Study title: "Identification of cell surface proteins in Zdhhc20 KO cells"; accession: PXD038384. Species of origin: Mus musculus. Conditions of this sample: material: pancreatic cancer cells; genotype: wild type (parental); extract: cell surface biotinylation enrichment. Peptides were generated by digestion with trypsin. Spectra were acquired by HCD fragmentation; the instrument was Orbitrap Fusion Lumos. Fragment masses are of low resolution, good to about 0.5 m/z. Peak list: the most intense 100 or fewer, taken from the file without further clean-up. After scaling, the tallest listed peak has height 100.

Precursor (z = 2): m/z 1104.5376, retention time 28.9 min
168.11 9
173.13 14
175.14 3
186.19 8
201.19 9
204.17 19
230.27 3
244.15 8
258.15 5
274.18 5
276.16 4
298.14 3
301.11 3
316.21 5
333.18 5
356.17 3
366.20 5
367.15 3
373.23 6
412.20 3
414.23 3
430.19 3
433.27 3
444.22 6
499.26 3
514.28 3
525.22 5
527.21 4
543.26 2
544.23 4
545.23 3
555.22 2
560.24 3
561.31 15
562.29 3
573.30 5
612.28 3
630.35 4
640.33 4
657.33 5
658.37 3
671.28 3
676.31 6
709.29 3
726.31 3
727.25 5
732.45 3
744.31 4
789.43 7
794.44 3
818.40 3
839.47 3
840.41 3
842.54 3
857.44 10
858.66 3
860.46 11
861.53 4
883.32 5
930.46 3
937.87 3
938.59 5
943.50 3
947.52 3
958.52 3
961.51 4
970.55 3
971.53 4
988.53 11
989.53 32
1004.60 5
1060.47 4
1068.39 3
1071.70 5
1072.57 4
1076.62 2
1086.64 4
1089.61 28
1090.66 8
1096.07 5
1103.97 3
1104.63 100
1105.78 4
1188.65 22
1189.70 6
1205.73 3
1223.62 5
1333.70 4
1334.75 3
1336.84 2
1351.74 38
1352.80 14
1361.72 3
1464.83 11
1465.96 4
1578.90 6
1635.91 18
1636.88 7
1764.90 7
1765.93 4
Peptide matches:
* SIDQEGNIYVTQALDREEK, high
Mods: none | Formula: C93H150N26O36 | Monoisotopic mass: 2207.0706 Da | Precursor mass error: -4.5 ppm | Cleavages seen: 15 of 18 | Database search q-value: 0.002 | Protein: Cadherin-17 (Cdh17, Q9R100) | Location: 284-302 | Taxon: Mus musculus | Stretches of unproven order: S1-I2, R16-E17, E18-K19
Ions assigned: y2 +EK = 276.16 | y4 +RE = 561.31 | y5 +D = 676.31 | y6 +L = 789.43 | y7 +A = 860.46 | y8 +Q = 988.53 | y9 +T = 1089.61 | y10 +V = 1188.65 | y11 +Y = 1351.74 | y12 +I = 1464.83 | y13 +N = 1578.90 | y14 +G = 1635.91 | y14++ = 818.40 | y15 +E = 1764.90 | y17++ +DQ = 1004.60 | b2 +SI = 201.19 | b3 +D = 316.21 | b4 +Q = 444.22 | b5 +E = 573.30 | b6 +G = 630.35 | b7 +N = 744.31 | b8 +I = 857.44 | y2-H2O = 258.15 | y4-H2O = 543.26 | y4-NH3 = 544.23 | y7-H2O = 842.54 | y8-H2O = 970.55 | y8-NH3 = 971.53 | y11-H2O = 1333.70 | b3-H2O = 298.14 | b5-H2O = 555.22 | b6-H2O = 612.28 | b7-H2O = 726.31 | b7-NH3 = 727.25 | b8-H2O = 839.47 | a2 = 173.13 | y4 13C = 562.29 | y7 13C = 861.53 | y9 13C = 1090.66 | y10 13C = 1189.70 | y11 13C = 1352.80 | y12 13C = 1465.96 | y14 13C = 1636.88 | y15 13C = 1765.93